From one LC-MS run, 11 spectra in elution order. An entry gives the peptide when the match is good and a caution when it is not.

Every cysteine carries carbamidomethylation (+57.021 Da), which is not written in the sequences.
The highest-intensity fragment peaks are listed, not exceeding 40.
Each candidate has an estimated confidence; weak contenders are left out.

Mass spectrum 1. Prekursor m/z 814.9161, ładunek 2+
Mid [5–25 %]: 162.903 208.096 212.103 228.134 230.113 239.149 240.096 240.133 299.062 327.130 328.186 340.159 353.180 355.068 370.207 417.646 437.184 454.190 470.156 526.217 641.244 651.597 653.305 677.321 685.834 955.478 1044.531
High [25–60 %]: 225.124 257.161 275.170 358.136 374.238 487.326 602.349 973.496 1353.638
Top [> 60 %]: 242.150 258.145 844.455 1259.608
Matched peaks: 242.150: b2, 258.145: y2-NH3, 1259.608: y11, 844.455: y7, 602.349: y5, 487.326: y4, 275.170: y2, 973.496: y8, 257.161: y2-H2O, 374.238: y3, 225.124: b2-NH3, 358.136: int(NQN(deam)), 1044.531: y9, 955.478: y8-H2O, 212.103: int(QT-H2O), 685.834: y12-NH3 2+, 228.134: int(VQ), 370.207: b3, 230.113: int(QT), 353.180: b3-NH3, 328.186: int(N(deam)LV)
Best hit: LQQTNAENQN(deam)LVQK
Probability: 0.95
Theoretical neutral mass: 1627.8166 Da | Mass error: +0.7 ppm | Bonds covered: 9 of 13 | Measured neutral mass: 1627.818 Da

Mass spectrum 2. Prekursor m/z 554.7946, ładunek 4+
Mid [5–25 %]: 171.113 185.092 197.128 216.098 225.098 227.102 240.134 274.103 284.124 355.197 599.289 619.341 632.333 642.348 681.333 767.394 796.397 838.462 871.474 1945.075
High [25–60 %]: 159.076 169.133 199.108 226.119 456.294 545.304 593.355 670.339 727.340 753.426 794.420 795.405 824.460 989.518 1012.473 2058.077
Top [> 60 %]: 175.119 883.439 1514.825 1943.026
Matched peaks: 1514.825: y14-NH3, 1943.026: y18, 175.119: y1, 753.426: y7, 2058.077: y19, 159.076: b2, 824.460: y8, 274.103: b3, 619.341: y17 3+, 871.474: y16-NH3 2+
Best hit: SADSPQVPSRPNRAPPSIPSR
Probability: 0.80
Measured neutral mass: 2215.149 Da

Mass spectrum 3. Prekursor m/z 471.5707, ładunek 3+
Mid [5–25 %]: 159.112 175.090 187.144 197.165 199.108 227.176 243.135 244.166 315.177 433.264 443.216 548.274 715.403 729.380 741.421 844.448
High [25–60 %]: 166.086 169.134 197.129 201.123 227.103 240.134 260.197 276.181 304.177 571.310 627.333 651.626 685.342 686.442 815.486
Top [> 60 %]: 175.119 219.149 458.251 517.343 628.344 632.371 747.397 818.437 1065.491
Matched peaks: 1065.491: y9, 219.149: a2, 818.437: y7, 175.119: y1, 632.371: y5, 747.397: y6, 517.343: y4, 729.380: y6-H2O
Best hit: FVVSCADDKTLR via the M+2 peak
Probability: 0.90
Theoretical neutral mass: 1409.6973 Da | Bonds covered: 6 of 11 | Measured neutral mass: 1411.690 Da (M+2 peak)

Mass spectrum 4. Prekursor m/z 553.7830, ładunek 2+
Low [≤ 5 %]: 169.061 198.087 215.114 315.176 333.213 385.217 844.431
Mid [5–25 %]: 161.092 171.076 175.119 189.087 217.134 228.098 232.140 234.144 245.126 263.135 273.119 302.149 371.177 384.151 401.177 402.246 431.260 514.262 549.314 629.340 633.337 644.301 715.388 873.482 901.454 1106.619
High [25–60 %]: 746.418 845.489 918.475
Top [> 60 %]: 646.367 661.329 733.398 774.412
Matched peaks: 646.367: y6, 733.398: y7, 918.475: y9, 402.246: y4, 161.092: a2, 549.314: y5, 189.087: b2, 232.140: y2, 175.119: y1, 901.454: y9-NH3, 228.098: b3-H2O, 171.076: b2-H2O, 302.149: int(PFG), 273.119: int(SGQ), 715.388: y7-H2O, 245.126: int(PF), 217.134: int(PF-CO), 629.340: y6-NH3, 844.431: y8-NH3, 215.114: y2-NH3, 315.176: y6-NH3 2+, 385.217: y4-NH3
Best hit: TSGQSPFGLGR
Probability: 0.99
Theoretical neutral mass: 1105.5516 Da | Mass error: -0.2 ppm | Bonds covered: 7 of 10 | Measured neutral mass: 1105.551 Da

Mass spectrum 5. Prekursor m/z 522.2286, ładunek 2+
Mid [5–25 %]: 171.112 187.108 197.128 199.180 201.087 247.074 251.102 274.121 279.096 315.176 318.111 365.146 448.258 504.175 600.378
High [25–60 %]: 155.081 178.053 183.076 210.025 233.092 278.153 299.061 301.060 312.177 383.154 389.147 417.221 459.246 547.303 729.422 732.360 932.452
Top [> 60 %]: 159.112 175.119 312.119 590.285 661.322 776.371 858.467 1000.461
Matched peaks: 278.153: y2, 448.258: y4, 251.102: a2, 279.096: b2
Best hit: YDDMAAVMK
Probability: 0.50
Measured neutral mass: 1042.443 Da

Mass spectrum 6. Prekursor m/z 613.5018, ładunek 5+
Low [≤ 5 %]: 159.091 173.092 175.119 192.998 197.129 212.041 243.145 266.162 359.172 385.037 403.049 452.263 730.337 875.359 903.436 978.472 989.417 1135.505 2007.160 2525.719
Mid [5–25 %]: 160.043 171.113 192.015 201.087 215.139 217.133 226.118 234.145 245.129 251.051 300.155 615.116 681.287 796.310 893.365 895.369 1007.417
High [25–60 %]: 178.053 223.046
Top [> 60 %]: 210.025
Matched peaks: 893.365: y8, 681.287: y6, 171.113: b2, 796.310: y7, 300.155: b3, 234.145: y2, 1007.417: y9, 875.359: y8-H2O, 359.172: int(PFN), 173.092: y3-H2O 2+, 1135.505: y10, 452.263: int(SVHK)
Best hit: VAEIPFNSTNKYQLSVHKNPN(deam)GCTESK
Probability: 0.90
Theoretical neutral mass: 3062.4767 Da | Mass error: -1.3 ppm | Bonds covered: 8 of 26 | Measured neutral mass: 3062.473 Da

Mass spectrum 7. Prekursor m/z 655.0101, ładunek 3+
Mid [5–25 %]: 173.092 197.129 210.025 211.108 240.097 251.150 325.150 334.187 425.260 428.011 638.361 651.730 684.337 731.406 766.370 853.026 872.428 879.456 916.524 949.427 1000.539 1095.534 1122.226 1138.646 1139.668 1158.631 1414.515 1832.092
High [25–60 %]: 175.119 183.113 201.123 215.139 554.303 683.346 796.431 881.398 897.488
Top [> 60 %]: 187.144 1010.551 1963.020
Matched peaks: 187.144: int(LT-CO), 1010.551: y8, 897.488: y7, 175.119: y1, 201.123: a2, 215.139: int(LT), 796.431: y6, 554.303: y4, 683.346: y5, 425.260: y3, 325.150: b3-H2O, 1138.646: y9, 638.361: y10 2+, 197.129: int(LT-H2O), 211.108: b2-H2O, 879.456: y7-H2O, 251.150: int(LH)
Best hit: EVNLDDHKLTLEELHR via the M+2 peak
Probability: 0.99
Theoretical neutral mass: 1960.0014 Da | Bonds covered: 9 of 15 | Measured neutral mass: 1962.008 Da (M+2 peak)

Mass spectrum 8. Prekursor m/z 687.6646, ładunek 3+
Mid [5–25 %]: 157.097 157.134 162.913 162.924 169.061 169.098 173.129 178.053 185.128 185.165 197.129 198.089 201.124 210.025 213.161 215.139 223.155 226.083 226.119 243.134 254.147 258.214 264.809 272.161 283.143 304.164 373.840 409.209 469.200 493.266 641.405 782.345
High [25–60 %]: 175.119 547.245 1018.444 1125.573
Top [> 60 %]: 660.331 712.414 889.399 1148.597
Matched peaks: 660.331: y5, 889.399: y7, 547.245: y4, 175.119: y1, 1018.444: y8, 304.164: y2, 215.139: int(LE-CO), 157.134: a2, 185.128: b2, 243.134: int(LE)
Best hit: ALKEETEQLENDLNEER via the M+1 peak
Probability: 0.90
Theoretical neutral mass: 2058.9706 Da | Bonds covered: 7 of 16 | Measured neutral mass: 2059.972 Da (M+1 peak)

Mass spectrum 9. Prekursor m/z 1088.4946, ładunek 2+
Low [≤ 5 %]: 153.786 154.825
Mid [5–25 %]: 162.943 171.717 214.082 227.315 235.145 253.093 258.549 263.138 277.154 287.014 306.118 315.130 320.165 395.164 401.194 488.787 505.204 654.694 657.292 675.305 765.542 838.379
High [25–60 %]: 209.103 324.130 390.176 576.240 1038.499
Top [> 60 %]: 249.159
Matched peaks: 249.159: a2, 324.130: int(AN(deam)H), 576.240: y5, 390.176: y3, 209.103: int(HA), 235.145: int(YV-CO), 838.379: y7, 675.305: y6, 505.204: y4, 395.164: int(AN(deam)HA), 253.093: int(N(deam)H), 263.138: int(YV), 277.154: b2
Best hit: YISSGTDGSAAQSLYVAN(deam)HAY
Probability: 0.90
Theoretical neutral mass: 2174.9756 Da | Mass error: -0.5 ppm | Bonds covered: 6 of 20 | Measured neutral mass: 2174.975 Da

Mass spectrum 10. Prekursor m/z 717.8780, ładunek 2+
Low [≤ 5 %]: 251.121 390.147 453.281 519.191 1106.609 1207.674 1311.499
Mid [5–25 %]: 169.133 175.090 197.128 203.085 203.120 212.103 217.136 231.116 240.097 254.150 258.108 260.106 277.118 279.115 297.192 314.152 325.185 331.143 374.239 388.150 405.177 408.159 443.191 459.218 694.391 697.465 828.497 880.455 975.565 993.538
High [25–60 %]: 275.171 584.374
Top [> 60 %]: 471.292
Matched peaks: 471.292: y5, 584.374: y6, 275.171: y3, 828.497: y8, 175.090: a2, 697.465: y7, 258.108: int(QE), 325.185: int(PVGA), 254.150: int(PVG), 975.565: y9, 279.115: int(FM), 240.097: int(QE-H2O), 169.133: int(PV-CO), 405.177: int(QEF), 374.239: y4, 277.118: int(EF), 408.159: int(EFM), 260.106: int(MQ), 331.143: b3, 203.085: b2, 197.128: int(PV), 390.147: int(EFM-H2O), 251.121: int(FM-CO)
Best hit: AMQEFMILPVGAK
Probability: 0.99
Theoretical neutral mass: 1433.7411 Da | Mass error: +0.3 ppm | Bonds covered: 9 of 12 | Measured neutral mass: 1433.741 Da

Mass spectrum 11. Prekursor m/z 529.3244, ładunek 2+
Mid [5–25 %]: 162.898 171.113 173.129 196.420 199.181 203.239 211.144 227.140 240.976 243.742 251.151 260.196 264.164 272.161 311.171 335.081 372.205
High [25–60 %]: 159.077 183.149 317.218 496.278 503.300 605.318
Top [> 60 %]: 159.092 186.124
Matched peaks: 159.092: immonium W, 503.300: y4, 317.218: y3, 159.077: b2, 260.196: y2, 272.161: b3, 372.205: int(WGK)
Best hit: SAIIGLWGKL
Probability: 0.99
Theoretical neutral mass: 1056.6332 Da | Mass error: +1.0 ppm | Bonds covered: 5 of 9 | Measured neutral mass: 1056.634 Da

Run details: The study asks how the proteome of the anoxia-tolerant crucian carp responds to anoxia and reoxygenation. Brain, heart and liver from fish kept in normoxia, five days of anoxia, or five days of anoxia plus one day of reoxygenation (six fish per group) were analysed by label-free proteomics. Conditions of this sample: organism: Carassius carassius. Digestion was done with trypsin. Run on Q Exactive.